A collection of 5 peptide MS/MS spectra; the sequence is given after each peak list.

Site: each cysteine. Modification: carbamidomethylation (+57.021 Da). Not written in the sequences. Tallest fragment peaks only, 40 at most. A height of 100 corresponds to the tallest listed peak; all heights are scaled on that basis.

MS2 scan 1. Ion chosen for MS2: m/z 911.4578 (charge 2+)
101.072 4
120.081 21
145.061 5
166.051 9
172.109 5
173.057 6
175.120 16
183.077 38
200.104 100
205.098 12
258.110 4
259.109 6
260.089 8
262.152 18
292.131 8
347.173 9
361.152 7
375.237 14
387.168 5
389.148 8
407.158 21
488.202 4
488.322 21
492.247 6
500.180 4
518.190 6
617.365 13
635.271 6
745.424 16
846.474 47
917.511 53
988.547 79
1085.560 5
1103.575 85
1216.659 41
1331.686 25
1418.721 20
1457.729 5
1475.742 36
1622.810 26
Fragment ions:
175.12	y1+
262.15	y2+
375.24	y3+
488.32	y4+
617.37	y5+
745.42	y6+
846.47	y7+
917.51	y8+
988.55	y9+
1103.58	y10+
1216.66	y11+
1331.69	y12+
1418.72	y13+
1475.74	y14+
1622.81	y15+
200.10	b2+
347.17	b3+
1085.56	y10-H2O+
1457.73	y14-H2O+
183.08	b2-NH3+
387.17	b4-NH3+
172.11	a2+
145.06	GS internal
205.10	FG internal
258.11	QQ(deam) internal
260.09	GSD internal
292.13	FGS internal
407.16	FGSD internal
101.07	Imm-Q
120.08	Imm-F
Call: AQFGSDLDAATQQ(deam)LLSR - 98%
Formula: C77H124N22O29

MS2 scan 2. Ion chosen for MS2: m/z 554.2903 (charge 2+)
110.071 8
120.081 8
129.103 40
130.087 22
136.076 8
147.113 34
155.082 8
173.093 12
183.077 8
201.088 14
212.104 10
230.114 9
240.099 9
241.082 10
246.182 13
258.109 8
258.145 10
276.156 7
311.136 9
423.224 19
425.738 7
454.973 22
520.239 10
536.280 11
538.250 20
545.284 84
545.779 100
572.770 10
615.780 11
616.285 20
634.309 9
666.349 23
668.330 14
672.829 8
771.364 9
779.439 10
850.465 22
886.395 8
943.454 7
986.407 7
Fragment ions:
147.11	y1+
276.16	y2+
423.22	y3+
538.25	y4+
666.35	y5+
779.44	y6+
850.47	y7+
425.74	y7++
258.11	b2+
129.10	y1-H2O+
130.09	y1-NH3+
258.15	y2-H2O+
520.24	y4-H2O+
240.10	b2-H2O+
241.08	b2-NH3+
311.14	b3-H2O+
668.33	b6-NH3+
943.45	b8-H2O+
230.11	a2+
545.28	precursor-H2O++
545.78	precursor-NH3++
173.09	EA-CO internal
183.08	EA-H2O internal
201.09	EA internal
120.08	Imm-F
Call: QEALKDFEK - 99%
Formula: C49H78N12O17

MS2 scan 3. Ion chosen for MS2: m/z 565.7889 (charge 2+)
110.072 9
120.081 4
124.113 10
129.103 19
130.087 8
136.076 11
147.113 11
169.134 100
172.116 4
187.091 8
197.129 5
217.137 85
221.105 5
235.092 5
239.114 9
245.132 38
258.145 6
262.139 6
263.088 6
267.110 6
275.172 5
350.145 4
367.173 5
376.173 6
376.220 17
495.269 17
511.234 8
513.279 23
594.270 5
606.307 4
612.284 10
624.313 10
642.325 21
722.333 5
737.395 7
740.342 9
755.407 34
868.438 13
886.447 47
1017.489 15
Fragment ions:
147.11	y1+
275.17	y2+
376.22	y3+
513.28	y4+
642.33	y5+
755.41	y6+
886.45	y7+
1017.49	y8+
245.13	b2+
376.17	b3+
129.10	y1-H2O+
130.09	y1-NH3+
258.15	y2-NH3+
495.27	y4-H2O+
624.31	y5-H2O+
737.40	y6-H2O+
868.44	y7-H2O+
217.14	a2+
221.11	HT-H2O internal
235.09	MM-CO internal
239.11	HT internal
263.09	MM internal
267.11	EH internal
367.17	HTQ internal
511.23	MLEH internal
110.07	Imm-H
Call: IMMLEHTQK - 99%
Formula: C48H83N13O14S2

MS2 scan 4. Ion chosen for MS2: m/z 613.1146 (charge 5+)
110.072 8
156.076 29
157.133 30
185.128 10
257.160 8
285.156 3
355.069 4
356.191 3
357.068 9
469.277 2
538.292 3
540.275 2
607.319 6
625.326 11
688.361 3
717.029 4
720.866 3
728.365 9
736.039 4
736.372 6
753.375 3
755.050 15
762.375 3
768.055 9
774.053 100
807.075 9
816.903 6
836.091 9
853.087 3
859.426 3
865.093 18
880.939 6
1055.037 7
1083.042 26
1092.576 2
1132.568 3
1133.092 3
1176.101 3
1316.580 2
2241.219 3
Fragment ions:
156.08	y1+
540.28	y9++
816.90	y14++
880.94	y15++
625.33	y16+++
717.03	y19+++
736.04	y20+++
755.05	y21+++
774.05	y22+++
807.08	y23+++
836.09	y24+++
865.09	y25+++
185.13	b2+
356.19	b5+
469.28	b6+
538.29	b7-H2O+
157.13	a2+
285.16	IGGG internal
110.07	Imm-H
736.37	y20+++ isotope
Call: AIGGGLSSVGGGSSTIKYTTTSSSSRKSYKH - 90%
Formula: C129H213N39O47

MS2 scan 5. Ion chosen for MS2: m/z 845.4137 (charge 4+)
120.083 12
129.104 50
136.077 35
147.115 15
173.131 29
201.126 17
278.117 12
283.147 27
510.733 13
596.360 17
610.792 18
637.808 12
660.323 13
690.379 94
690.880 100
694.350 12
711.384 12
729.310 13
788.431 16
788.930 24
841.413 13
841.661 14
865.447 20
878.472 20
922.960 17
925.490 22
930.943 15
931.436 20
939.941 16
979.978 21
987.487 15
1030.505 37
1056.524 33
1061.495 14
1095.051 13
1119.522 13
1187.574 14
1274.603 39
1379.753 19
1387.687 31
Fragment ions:
147.12	y1+
596.36	y5+
711.38	y6+
925.49	y8+
1056.52	y9+
1187.57	y10+
1274.60	y11+
637.81	y11++
1387.69	y12+
694.35	y12++
865.45	y16++
922.96	y17++
979.98	y18++
1030.51	y19++
510.73	b9++
1119.52	b10+
610.79	b11++
660.32	b12++
939.94	b18++
129.10	y1-H2O+
201.13	y2-NH3+
930.94	b18-H2O++
931.44	b18-NH3++
987.49	b19-H2O++
Call: KMMVDKDGDVTVTNDGATILSMMDVDHQIAK - 99%
Formula: C140H236N38O50S4

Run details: Derived from Homo sapiens. Fragmented by HCD.